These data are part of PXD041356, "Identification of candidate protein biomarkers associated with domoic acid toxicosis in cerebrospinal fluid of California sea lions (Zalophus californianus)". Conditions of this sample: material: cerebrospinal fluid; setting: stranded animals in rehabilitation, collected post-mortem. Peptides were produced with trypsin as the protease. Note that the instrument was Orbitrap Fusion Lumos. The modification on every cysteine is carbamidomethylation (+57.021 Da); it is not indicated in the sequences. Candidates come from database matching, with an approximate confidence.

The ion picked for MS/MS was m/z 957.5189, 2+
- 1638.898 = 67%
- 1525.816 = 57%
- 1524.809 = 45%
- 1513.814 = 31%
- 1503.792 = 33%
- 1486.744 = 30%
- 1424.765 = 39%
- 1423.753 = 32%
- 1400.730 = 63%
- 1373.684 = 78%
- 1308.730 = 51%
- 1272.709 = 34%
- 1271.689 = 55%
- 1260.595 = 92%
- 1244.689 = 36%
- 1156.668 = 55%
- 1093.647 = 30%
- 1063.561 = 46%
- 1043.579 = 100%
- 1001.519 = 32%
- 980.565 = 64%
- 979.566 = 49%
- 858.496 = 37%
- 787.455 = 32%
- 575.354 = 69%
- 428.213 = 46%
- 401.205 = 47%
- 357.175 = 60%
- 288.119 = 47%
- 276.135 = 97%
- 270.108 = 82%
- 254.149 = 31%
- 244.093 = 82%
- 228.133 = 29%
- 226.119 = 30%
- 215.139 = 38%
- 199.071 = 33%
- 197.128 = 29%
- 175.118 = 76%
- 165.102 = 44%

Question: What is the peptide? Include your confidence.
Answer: DTALLEDLGQASGLLLER (99%)

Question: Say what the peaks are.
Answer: y10 1043.58; b3-H2O 270.11; y1 175.12; y13 1400.73; y12 1271.69; y11 1156.67; b3 288.12; b4 401.21; y8 858.50; b2-H2O 199.07; y7 787.46; y14 1513.81

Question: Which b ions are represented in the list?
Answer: b3 and b4.

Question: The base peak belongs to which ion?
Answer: That peak, m/z 1043.579, is y10: the last 10 residues (GQASGLLLER), charge 1+.